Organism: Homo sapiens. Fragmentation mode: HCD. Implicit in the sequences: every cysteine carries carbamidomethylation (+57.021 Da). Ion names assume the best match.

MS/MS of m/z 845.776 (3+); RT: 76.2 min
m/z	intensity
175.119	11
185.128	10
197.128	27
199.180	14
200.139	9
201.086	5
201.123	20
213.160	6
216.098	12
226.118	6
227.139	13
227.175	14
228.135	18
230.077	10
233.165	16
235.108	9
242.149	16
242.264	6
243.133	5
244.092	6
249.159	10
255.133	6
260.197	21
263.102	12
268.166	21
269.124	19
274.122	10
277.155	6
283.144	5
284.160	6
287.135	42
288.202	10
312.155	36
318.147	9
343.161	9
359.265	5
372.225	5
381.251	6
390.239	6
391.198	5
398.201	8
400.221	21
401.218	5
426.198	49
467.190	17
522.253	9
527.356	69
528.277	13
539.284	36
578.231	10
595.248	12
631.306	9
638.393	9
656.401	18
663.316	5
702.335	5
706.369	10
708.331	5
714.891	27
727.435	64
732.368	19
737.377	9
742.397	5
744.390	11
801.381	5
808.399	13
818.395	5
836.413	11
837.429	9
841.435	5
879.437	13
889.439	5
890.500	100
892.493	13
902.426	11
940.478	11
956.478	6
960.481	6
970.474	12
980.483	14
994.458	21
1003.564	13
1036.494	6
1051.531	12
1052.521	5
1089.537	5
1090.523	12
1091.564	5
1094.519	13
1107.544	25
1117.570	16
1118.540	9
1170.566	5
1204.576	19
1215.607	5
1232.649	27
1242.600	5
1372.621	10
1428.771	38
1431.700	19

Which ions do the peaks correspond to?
[(890.500, "y8"), (527.356, "y5"), (727.435, "y7"), (426.198, "internal PVDN"), (287.135, "b3"), (1428.771, "y13"), (539.284, "internal PVDNL"), (312.155, "internal PVD"), (197.128, "internal PV"), (1232.649, "y11"), (714.891, "y13^2"), (1107.544, "b10"), (260.197, "y2"), (994.458, "b9"), (268.166, "internal PAV"), (400.221, "b4"), (732.368, "b7"), (269.124, "b3-18"), (656.401, "y6"), (228.135, "internal NL"), (467.190, "internal GFFD"), (242.149, "internal QI"), (879.437, "b8"), (528.277, "b5"), (216.098, "internal SQ"), (1090.523, "b10-17"), (263.102, "internal FD"), (249.159, "internal LY-28"), (230.077, "internal DN"), (343.161, "internal DNL"), (638.393, "y6-18"), (235.108, "internal YA"), (200.139, "internal NL-28"), (381.251, "internal PAVL"), (213.160, "internal VL"), (277.155, "internal LY"), (1089.537, "b10-18"), (359.265, "y3"), (391.198, "internal NLY"), (372.225, "a4"), (201.086, "internal AE")]

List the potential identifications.
ASQIQGFFDIPVDNLYAEPAVLK 0.99

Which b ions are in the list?
b3, b4, b5, b7, b8, b9 and b10.

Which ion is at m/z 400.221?
The ion at m/z 400.221 is b4, corresponding to the first 4 residues (ASQI), charge 1+.

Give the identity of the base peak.
m/z 890.500 is labelled y8, which refers to the last 8 residues (YAEPAVLK), charge 1+.